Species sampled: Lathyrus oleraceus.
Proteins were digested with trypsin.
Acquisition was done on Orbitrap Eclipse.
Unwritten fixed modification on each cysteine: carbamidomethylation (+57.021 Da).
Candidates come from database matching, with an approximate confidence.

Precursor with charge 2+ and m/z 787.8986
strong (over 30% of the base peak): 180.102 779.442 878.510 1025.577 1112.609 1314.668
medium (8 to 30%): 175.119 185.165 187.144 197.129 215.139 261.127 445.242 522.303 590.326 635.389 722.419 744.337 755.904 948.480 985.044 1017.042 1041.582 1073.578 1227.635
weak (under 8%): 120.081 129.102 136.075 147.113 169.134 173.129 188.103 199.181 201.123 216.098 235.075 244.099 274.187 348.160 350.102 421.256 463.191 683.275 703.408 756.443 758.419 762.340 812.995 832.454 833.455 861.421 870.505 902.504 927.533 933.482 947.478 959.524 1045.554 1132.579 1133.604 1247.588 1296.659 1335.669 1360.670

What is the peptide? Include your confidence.
1. IM[Oxidation]SDSFVGSLTFVR: 99%

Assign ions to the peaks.
imm(F) 120.081 | int. SL-CO 173.129 | y1 175.119 | int. LT-CO 187.144 | b2-CH4SO 197.129 | int. SL 201.123 | int. LT 215.139 | int. M[Oxidation]S 235.075 | b2 261.127 | y2 274.187 | b3 348.160 | int. M[Oxidation]SD 350.102 | y3 421.256 | y4 522.303 | y5 635.389 | y6 722.419 | precursor-CH4SO^2+ 755.904 | y7 779.442 | y8 878.510 | y9 1025.577 | y10 1112.609 | y11 1227.635 | y12-H2O 1296.659 | y12 1314.668

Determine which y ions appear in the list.
y1, y2, y3, y4, y5, y6, y7, y8, y9, y10, y11 and y12.

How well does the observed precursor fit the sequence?
The computed m/z is 787.8978; the error is therefore +1.0 ppm.